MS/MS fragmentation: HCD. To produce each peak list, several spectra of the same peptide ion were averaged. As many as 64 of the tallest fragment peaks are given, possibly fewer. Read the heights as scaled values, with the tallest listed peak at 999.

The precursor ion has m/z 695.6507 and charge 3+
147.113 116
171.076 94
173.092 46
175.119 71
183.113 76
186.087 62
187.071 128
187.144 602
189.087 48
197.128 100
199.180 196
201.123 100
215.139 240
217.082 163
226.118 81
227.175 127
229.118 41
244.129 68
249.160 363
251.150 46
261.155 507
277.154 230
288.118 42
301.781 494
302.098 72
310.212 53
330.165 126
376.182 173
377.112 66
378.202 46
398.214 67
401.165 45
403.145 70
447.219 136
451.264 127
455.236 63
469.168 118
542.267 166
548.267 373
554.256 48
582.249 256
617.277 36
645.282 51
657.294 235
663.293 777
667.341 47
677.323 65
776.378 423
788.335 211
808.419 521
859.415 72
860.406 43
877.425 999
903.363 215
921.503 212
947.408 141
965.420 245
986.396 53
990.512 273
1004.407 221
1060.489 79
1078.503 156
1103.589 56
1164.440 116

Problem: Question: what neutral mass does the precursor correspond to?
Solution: 2083.930 Da, calculated as (m/z − 1.00728) × 3.

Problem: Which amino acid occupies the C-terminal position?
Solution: Lysine, K.

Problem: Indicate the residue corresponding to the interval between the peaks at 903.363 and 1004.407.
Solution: Peak-to-peak difference 101.044; matches threonine (T), residue mass 101.048.

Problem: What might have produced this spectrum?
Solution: TDDHLLLLC(cam)TDMDSGHGGK
Confidence in the match: near certain, 99%

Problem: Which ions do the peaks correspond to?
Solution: y1 = 147.11; y3 = 261.16; y4 = 398.21; y5 = 455.24; y6 = 542.27; y7 = 657.29; y8 = 788.34; y9 = 903.36; y10 = 1004.41; y11 = 1164.44; y16++ = 877.43; b2 = 217.08; b4 = 469.17; b5 = 582.25; b7 = 808.42; b8 = 921.50; y3-NH3 = 244.13; y10-H2O = 986.40; b6-H2O = 677.32; a2 = 189.09; a5 = 554.26; int C(cam)TD = 377.11

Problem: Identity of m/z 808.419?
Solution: The peak at m/z 808.419 is assigned to b7, which represents the first 7 residues (TDDHLLL), charge 1+.

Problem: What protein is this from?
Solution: Protease 2 (ptrB, P24555), residues 637 to 655.